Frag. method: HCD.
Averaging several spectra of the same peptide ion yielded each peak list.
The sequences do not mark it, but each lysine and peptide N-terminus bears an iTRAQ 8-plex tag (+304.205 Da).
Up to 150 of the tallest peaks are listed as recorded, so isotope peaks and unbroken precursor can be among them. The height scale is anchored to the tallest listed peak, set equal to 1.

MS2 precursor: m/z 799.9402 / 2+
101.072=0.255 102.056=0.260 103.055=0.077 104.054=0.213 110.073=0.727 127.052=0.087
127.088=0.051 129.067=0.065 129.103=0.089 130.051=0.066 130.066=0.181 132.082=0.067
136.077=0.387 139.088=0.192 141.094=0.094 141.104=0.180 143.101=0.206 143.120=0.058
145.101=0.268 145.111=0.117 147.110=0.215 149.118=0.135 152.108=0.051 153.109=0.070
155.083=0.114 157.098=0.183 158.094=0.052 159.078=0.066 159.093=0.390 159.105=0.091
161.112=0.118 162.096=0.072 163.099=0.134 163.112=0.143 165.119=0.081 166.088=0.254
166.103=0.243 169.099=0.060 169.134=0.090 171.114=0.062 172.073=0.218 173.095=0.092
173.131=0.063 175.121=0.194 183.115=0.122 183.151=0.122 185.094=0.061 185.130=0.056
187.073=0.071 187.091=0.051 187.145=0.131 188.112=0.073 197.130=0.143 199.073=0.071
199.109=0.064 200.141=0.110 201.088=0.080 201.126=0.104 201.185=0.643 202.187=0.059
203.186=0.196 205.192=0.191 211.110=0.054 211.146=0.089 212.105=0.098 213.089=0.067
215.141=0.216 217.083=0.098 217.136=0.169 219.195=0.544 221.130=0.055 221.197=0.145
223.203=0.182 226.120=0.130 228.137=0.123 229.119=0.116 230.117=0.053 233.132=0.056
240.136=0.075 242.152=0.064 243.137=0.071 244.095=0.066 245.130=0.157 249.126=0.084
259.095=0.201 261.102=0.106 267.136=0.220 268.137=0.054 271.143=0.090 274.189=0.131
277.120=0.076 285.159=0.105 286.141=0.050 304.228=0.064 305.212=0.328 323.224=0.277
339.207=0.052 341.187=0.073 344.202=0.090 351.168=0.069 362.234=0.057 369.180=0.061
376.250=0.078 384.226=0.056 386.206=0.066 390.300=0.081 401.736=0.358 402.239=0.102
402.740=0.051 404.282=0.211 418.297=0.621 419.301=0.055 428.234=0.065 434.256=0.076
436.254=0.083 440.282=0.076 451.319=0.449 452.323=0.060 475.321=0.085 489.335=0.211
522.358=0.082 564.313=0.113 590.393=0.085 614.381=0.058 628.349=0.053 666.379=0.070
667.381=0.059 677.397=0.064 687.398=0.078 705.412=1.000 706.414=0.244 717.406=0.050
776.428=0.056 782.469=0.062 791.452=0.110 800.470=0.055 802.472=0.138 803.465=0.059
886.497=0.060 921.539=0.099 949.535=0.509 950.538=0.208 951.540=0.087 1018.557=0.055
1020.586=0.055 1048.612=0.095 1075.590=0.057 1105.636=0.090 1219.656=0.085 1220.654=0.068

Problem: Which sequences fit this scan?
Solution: IATDPFVGNLTF - near certain

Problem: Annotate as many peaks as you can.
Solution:
- y1, 166.09
- y2-H2O, 249.13
- y2, 267.14
- y2 M+1, 268.14
- int(VGN), 271.14
- int(GNL), 285.16
- intact tag, 305.21
- int(PFV), 344.20
- int(VGNL), 384.23
- int(GNLT), 386.21
- a1, 390.30
- b1, 418.30
- b1 M+1, 419.30
- b2, 489.34
- b3, 590.39
- int(PFVGNL), 628.35
- b4-H2O, 687.40
- b4, 705.41
- b4 M+1, 706.41
- precursor-NH3++, 791.45
- b5, 802.47
- b5 M+1, 803.47
- a6, 921.54
- b6, 949.54
- b6 M+1, 950.54
- b6 M+2, 951.54
- b7, 1048.61
- b8, 1105.64
- b9, 1219.66
- b9 M+1, 1220.65

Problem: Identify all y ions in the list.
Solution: y1 and y2.

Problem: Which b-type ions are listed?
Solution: b1, b2, b3, b4, b5, b6, b7, b8 and b9.

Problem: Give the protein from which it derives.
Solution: Elongation factor G (fusA, P0A6M8), residues 324 to 335.